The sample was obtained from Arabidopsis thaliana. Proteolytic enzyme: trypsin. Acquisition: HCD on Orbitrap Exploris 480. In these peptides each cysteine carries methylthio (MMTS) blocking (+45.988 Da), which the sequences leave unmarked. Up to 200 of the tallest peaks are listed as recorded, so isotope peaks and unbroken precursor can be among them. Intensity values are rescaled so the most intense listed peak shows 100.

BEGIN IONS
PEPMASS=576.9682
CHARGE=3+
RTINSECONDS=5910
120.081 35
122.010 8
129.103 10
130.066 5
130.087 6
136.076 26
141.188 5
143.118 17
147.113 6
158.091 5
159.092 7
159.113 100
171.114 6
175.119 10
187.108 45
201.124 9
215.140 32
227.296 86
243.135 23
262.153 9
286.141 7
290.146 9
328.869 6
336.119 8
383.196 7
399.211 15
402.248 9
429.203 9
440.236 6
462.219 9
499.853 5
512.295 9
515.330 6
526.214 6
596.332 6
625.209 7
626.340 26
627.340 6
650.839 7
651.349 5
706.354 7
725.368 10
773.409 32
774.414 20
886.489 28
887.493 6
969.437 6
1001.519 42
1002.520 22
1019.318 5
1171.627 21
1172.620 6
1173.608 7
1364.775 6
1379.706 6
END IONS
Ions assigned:
* 175.119 = y1
* 262.153 = y2
* 399.211 = y3
* 512.295 = y4
* 626.340 = y5
* 773.409 = y6
* 886.489 = y7
* 1001.519 = y8
* 1171.627 = y10
* 650.839 = y11++
* 187.108 = b2
* 158.091 = y1-NH3
* 706.354 = y12-H2O++
* 725.368 = b13-H2O++
* 159.113 = a2
* 143.118 = GI-CO internal
* 171.114 = GI internal
* 215.140 = LE-CO internal
* 243.135 = LE internal
* 286.141 = GID internal
* 429.203 = LEEG internal
* 120.081 = Imm-F
* 627.340 = y5 iso1
* 774.414 = y6 iso1
* 887.493 = y7 iso1
* 1002.520 = y8 iso1
* 1172.620 = y10 iso1
Peptide: SVLEEGIDLFNLHSR
Match probability: 0.99
Modified residues: none; Elemental formula: C76H121N21O25; Share of listed intensity explained: 66%; Cleavages seen: 11 of 14; Neutral mass: 1727.883 Da; Order taken from the database: S1-V2, L3-E4, G6-I7